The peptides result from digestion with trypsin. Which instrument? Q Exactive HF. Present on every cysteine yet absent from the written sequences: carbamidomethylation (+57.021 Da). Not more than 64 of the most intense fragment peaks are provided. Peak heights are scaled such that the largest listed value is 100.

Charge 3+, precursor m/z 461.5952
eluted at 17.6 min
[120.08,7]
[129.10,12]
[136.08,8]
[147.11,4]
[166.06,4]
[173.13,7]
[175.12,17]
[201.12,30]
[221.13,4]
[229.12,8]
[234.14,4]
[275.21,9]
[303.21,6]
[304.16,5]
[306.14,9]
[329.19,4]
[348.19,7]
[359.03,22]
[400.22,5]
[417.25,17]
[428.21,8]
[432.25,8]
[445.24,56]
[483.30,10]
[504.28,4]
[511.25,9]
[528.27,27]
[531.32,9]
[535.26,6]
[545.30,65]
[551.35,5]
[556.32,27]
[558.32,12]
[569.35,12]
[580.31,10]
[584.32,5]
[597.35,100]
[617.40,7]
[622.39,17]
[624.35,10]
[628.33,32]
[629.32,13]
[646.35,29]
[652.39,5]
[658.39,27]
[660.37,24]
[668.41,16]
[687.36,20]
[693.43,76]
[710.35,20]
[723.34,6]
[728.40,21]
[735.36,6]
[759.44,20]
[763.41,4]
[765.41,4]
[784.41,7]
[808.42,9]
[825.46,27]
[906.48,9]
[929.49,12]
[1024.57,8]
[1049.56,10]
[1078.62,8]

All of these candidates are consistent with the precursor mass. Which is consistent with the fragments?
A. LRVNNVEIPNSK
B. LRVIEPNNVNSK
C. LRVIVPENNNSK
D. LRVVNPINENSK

A, peptide LRVNNVEIPNSK. Counting the matched b and y ions gives 9 for A, 3 for B, 3 for C and 3 for D.

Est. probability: 99%
Identified fragments: 597.35 -> b_5, 445.24 -> y_4, 825.46 -> b_7, 687.36 -> y_6, 129.10 -> y_1-H2O, 558.32 -> y_5, 569.35 -> a_5, 580.31 -> b_5-NH3, 483.30 -> b_4, 808.42 -> b_7-NH3, 428.21 -> y_4-NH3, 348.19 -> y_3, 147.11 -> y_1, 234.14 -> y_2